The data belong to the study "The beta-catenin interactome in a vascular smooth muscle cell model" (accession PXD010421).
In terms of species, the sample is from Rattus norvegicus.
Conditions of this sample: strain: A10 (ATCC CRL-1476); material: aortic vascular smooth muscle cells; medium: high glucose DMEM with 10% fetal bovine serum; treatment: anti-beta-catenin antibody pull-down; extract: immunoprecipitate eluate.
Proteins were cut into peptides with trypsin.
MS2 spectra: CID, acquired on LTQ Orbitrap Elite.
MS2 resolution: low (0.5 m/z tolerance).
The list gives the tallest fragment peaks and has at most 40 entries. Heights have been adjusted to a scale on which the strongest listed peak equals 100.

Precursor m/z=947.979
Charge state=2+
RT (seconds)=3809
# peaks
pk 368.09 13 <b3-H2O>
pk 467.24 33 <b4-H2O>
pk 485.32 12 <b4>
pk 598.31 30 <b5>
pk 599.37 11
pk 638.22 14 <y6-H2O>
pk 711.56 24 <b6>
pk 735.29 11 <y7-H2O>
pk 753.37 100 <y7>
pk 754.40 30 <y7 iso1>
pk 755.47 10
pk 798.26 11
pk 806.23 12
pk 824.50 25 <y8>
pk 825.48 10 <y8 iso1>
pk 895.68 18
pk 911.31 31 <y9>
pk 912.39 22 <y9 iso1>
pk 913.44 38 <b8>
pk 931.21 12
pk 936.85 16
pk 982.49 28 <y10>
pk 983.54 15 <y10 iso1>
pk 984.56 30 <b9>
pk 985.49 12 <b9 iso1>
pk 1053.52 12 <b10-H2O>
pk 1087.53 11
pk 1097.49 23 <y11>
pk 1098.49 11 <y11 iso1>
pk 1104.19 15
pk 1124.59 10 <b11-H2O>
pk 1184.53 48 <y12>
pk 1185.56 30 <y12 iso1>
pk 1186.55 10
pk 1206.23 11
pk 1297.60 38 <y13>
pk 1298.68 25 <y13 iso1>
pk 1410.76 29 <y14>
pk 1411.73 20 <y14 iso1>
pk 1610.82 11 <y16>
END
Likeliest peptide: (cam)-NLTVILSDASAPGEGEHK 0.75; or something else 0.25
Observed mass: 1893.943 Da